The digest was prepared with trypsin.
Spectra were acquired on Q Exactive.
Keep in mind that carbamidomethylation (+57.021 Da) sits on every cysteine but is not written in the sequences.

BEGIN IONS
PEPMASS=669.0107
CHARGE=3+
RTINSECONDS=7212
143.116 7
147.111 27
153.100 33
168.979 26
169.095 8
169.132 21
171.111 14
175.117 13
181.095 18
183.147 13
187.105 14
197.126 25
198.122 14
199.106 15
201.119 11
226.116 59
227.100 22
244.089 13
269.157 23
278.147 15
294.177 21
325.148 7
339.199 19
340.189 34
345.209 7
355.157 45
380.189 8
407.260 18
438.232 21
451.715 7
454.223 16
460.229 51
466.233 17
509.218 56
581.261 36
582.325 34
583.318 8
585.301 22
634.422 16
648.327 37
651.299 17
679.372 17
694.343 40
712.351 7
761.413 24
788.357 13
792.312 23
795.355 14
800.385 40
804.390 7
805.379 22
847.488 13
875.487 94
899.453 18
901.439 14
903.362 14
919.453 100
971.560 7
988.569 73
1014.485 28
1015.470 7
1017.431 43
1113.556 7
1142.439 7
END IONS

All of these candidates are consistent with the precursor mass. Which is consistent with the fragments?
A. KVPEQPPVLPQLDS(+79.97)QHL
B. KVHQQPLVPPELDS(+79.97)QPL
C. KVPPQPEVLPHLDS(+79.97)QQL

Answer: A

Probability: 0.99
Ions assigned: 169.132 is internal VP-CO, 197.126 is internal VP, 198.122 is internal QP-CO, 199.106 is internal PE-CO, 226.116 is internal QP, 227.100 is internal PE, 269.157 is y2, 294.177 is internal PPV, 339.199 is internal LPQ, 340.189 is b6++, 355.157 is internal PEQ, 380.189 is y3-NH3, 407.260 is internal PPVL, 454.223 is internal VPEQ, 460.229 is y8-H3PO4++, 466.233 is y4-H3PO4, 509.218 is y8++, 581.261 is y5-H3PO4, 582.325 is b5, 648.327 is internal PEQPPV, 679.372 is b6, 694.343 is y6-H3PO4, 712.351 is y12++, 792.312 is y6, 875.487 is b8, 903.362 is y7-NH3, 919.453 is y8-H3PO4, 971.560 is b9-NH3, 988.569 is b9, 1017.431 is y8